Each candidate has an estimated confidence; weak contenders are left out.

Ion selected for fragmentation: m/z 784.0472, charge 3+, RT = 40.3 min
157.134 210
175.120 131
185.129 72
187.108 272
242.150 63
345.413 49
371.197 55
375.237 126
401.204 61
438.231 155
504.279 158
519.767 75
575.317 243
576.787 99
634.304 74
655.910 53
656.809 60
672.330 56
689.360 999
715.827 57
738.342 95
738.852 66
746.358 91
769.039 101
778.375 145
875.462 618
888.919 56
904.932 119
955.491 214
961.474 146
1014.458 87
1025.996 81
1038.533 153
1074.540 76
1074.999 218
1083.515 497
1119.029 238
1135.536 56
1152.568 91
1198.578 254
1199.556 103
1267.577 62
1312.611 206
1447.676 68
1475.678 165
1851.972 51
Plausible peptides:
- LADELRQEQDNYK[Carboxymethyl]NAESLR, medium
Precursor neutral mass: 2349.120 Da
Assignments: 157.134 -> a2, 175.120 -> y1, 185.129 -> b2, 375.237 -> y3, 401.204 -> internal AESL, 438.231 -> y7++, 504.279 -> y4, 519.767 -> y8++, 575.317 -> y5, 576.787 -> y9++, 634.304 -> y10++, 656.809 -> b11++, 672.330 -> y6-NH3, 689.360 -> y6, 738.342 -> b12++, 746.358 -> y18+++, 778.375 -> precursor-NH3+++, 875.462 -> y7, 904.932 -> y14++, 955.491 -> b8, 961.474 -> y15++, 1025.996 -> y16++, 1038.533 -> y8, 1074.999 -> y17-NH3++, 1083.515 -> y17++, 1119.029 -> y18++, 1135.536 -> y9-NH3, 1152.568 -> y9, 1198.578 -> b10, 1312.611 -> b11, 1447.676 -> a12, 1475.678 -> b12

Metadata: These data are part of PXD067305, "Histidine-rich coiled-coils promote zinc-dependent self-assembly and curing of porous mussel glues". This sample is of Mytilus edulis origin. Gel bands reduced with DTT, alkylated with iodoacetic acid, trypsin digested; nano-LC on Acclaim PepMap C18, 3 h 2-35% acetonitrile gradient; Orbitrap Fusion, MS1 120,000 resolution, HCD MS2 at top speed. The proteins had been digested by trypsin. Mass spectrometer used: Orbitrap Fusion.